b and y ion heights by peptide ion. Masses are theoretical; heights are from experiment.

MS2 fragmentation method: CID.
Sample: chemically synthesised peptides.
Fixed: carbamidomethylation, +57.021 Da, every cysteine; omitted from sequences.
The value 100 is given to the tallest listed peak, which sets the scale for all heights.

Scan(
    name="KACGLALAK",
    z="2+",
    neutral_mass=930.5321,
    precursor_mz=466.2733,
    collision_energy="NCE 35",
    peak_list=[(147.113,12,"y1"),(200.139,10,"b2"),(218.150,16,"y2"),(258.181,1,"y5^2"),(301.160,1,"b6^2"),(331.234,11,"y3"),(357.702,1,"b7^2"),(360.170,3,"b3"),(366.707,3,"y7^2"),(393.221,1,"b8^2"),(402.226,11,"y8^2"),(402.271,11,"y4"),(417.191,1,"b4"),(515.355,4,"y5"),(530.276,5,"b5"),(572.377,21,"y6"),(601.313,14,"b6"),(714.397,35,"b7"),(732.407,55,"y7"),(785.434,47,"b8"),(803.444,100,"y8")]
)

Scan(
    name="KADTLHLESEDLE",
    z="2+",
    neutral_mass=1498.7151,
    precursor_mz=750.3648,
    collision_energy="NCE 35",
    peak_list=[(261.145,3,"y2"),(315.166,3,"b3"),(333.682,1,"b6^2"),(376.171,1,"y3"),(390.224,1,"b7^2"),(416.214,1,"b4"),(454.745,2,"b8^2"),(486.219,1,"y8^2"),(498.261,1,"b9^2"),(505.214,1,"y4"),(529.298,6,"b5"),(562.783,3,"b10^2"),(592.246,4,"y5"),(593.285,1,"y10^2"),(620.296,60,"b11^2"),(650.799,1,"y11^2"),(666.357,15,"b6"),(676.838,100,"b12^2"),(686.317,1,"y12^2"),(721.289,5,"y6"),(779.441,16,"b7"),(834.373,7,"y7"),(908.484,21,"b8"),(971.432,13,"y8"),(995.516,4,"b9"),(1084.516,2,"y9"),(1124.558,7,"b10"),(1185.563,4,"y10"),(1239.585,10,"b11"),(1300.590,2,"y11"),(1352.669,2,"b12"),(1371.627,3,"y12")]
)

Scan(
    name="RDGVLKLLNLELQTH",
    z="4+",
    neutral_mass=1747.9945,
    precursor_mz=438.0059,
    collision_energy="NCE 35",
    peak_list=[(129.066,1,"y2^2"),(156.077,1,"y1"),(165.082,1,"b3^2"),(193.095,1,"y3^2"),(214.616,1,"b4^2"),(223.806,1,"b6^3"),(249.637,16,"y4^2"),(257.124,5,"y2"),(271.158,2,"b5^2"),(272.135,1,"b2"),(299.196,1,"b8^3"),(314.158,5,"y5^2"),(329.157,3,"b3"),(335.206,2,"b6^2"),(337.210,4,"b9^3"),(370.701,10,"y6^2"),(374.905,22,"b10^3"),(385.183,19,"y3"),(391.748,2,"b7^2"),(417.919,100,"b11^3"),(427.722,1,"y7^2"),(428.225,4,"b4"),(441.266,1,"y11^3"),(448.290,35,"b8^2"),(455.614,11,"b12^3"),(474.289,1,"y12^3"),(484.264,1,"y8^2"),(493.296,1,"y13^3"),(498.267,93,"y4"),(498.300,93,"b13^3"),(505.311,58,"b9^2"),(531.982,2,"b14^3"),(541.309,5,"b5"),(561.853,59,"b10^2"),(604.854,1,"y10^2"),(626.375,66,"b11^2"),(627.310,29,"y5"),(661.396,1,"y11^2"),(669.404,1,"b6"),(682.917,3,"b12^2"),(710.930,1,"y12^2"),(739.440,1,"y13^2"),(740.394,1,"y6"),(782.488,1,"b7"),(895.572,1,"b8"),(1009.615,1,"b9")]
)

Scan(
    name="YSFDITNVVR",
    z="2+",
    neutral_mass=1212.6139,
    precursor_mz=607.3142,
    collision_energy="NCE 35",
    peak_list=[(175.119,3,"y1"),(251.103,15,"b2"),(274.187,12,"y2"),(294.677,1,"y5^2"),(351.219,1,"y6^2"),(373.256,7,"y3"),(398.171,2,"b3"),(408.732,1,"y7^2"),(482.267,30,"y8^2"),(487.299,25,"y4"),(513.198,23,"b4"),(525.783,2,"y9^2"),(588.346,100,"y5"),(626.282,22,"b5"),(701.430,32,"y6"),(727.330,6,"b6"),(816.457,42,"y7"),(841.373,2,"b7"),(940.441,7,"b8"),(963.526,46,"y8"),(1039.510,7,"b9"),(1050.558,7,"y9")]
)

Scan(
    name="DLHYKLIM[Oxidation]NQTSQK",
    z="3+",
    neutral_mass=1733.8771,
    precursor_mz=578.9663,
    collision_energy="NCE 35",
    peak_list=[(229.118,5,"b2"),(232.129,1,"y4^2"),(265.124,1,"b4^2"),(275.171,5,"y2"),(296.158,2,"y5^2"),(329.171,1,"b5^2"),(353.180,1,"y6^2"),(362.203,6,"y3"),(366.177,30,"b3"),(426.698,7,"y7^2"),(442.255,7,"b7^2"),(463.251,18,"y4"),(483.240,7,"y8^2"),(515.773,6,"b8^2"),(529.241,11,"b4"),(539.782,7,"y9^2"),(572.795,18,"b9^2"),(591.310,7,"y5"),(603.829,16,"y10^2"),(636.824,9,"b10^2"),(657.336,6,"b5"),(685.361,100,"y11^2"),(687.348,8,"b11^2"),(705.353,16,"y6"),(730.864,30,"b12^2"),(753.890,68,"y12^2"),(770.420,11,"b6"),(794.893,8,"b13^2"),(810.432,3,"y13^2"),(852.388,16,"y7"),(883.504,6,"b7"),(965.472,4,"y8"),(1030.539,3,"b8"),(1078.556,3,"y9"),(1144.582,1,"b9"),(1206.651,1,"y10"),(1272.641,1,"b10"),(1373.688,1,"b11")]
)

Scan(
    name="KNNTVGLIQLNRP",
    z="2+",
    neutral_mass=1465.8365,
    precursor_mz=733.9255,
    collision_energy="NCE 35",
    peak_list=[(243.145,3,"b2"),(272.172,4,"y2"),(357.188,3,"b3"),(364.208,1,"b7^2"),(386.215,7,"y3"),(427.266,1,"y7^2"),(458.236,3,"b4"),(499.299,15,"y4"),(505.311,4,"y9^2"),(541.322,3,"b10^2"),(557.304,12,"b5"),(598.343,2,"b11^2"),(614.326,4,"b6"),(627.357,35,"y5"),(676.394,61,"b12^2"),(727.410,4,"b7"),(740.441,22,"y6"),(840.494,14,"b8"),(853.525,12,"y7"),(910.547,100,"y8"),(968.552,7,"b9"),(1009.615,31,"y9"),(1081.636,6,"b10"),(1110.663,14,"y10"),(1195.679,4,"b11"),(1224.706,15,"y11"),(1338.749,19,"y12"),(1351.781,1,"b12")]
)

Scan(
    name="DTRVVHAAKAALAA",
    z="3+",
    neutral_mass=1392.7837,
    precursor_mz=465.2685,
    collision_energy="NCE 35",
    peak_list=[(161.092,10,"y2"),(187.095,4,"b3^2"),(217.082,1,"b2"),(274.176,1,"y3"),(286.164,1,"b5^2"),(308.195,1,"y7^2"),(343.713,2,"y8^2"),(345.213,2,"y4"),(354.693,63,"b6^2"),(373.183,6,"b3"),(390.212,21,"b7^2"),(412.243,65,"y9^2"),(416.250,5,"y5"),(425.730,11,"b8^2"),(472.251,2,"b4"),(489.778,6,"b9^2"),(511.311,2,"y11^2"),(525.296,13,"b10^2"),(544.345,6,"y6"),(560.815,40,"b11^2"),(571.320,25,"b5"),(589.362,21,"y12^2"),(615.382,18,"y7"),(617.357,92,"b12^2"),(639.886,5,"y13^2"),(652.875,100,"b13^2"),(686.420,30,"y8"),(708.379,10,"b6"),(779.416,4,"b7"),(823.478,1,"y9"),(850.453,7,"b8"),(978.548,1,"b9")]
)

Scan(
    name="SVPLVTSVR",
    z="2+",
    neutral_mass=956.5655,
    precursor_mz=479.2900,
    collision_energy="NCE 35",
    peak_list=[(175.119,1,"y1"),(187.108,3,"b2"),(231.637,1,"y4^2"),(274.187,1,"y2"),(284.160,1,"b3"),(361.219,1,"y3"),(386.240,100,"y7^2"),(397.245,1,"b4"),(435.774,1,"y8^2"),(462.267,2,"y4"),(496.313,1,"b5"),(561.336,1,"y5"),(597.361,1,"b6"),(674.420,1,"y6"),(684.393,1,"b7"),(771.472,11,"y7"),(783.461,1,"b8")]
)

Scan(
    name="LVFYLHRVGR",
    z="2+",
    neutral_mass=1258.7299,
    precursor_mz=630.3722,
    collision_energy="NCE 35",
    peak_list=[(175.119,1,"y1"),(213.160,16,"b2"),(232.140,10,"y2"),(331.209,35,"y3"),(360.228,26,"b3"),(369.230,7,"y6^2"),(387.221,3,"b6^2"),(450.762,25,"y7^2"),(465.271,5,"b7^2"),(487.310,19,"y4"),(514.806,9,"b8^2"),(523.292,22,"b4"),(524.296,100,"y8^2"),(543.316,5,"b9^2"),(573.830,53,"y9^2"),(624.369,35,"y5"),(636.376,6,"b5"),(737.453,22,"y6"),(773.434,19,"b6"),(900.516,11,"y7"),(929.536,24,"b7"),(1028.604,11,"b8"),(1047.585,10,"y8"),(1085.625,40,"b9"),(1146.653,1,"y9")]
)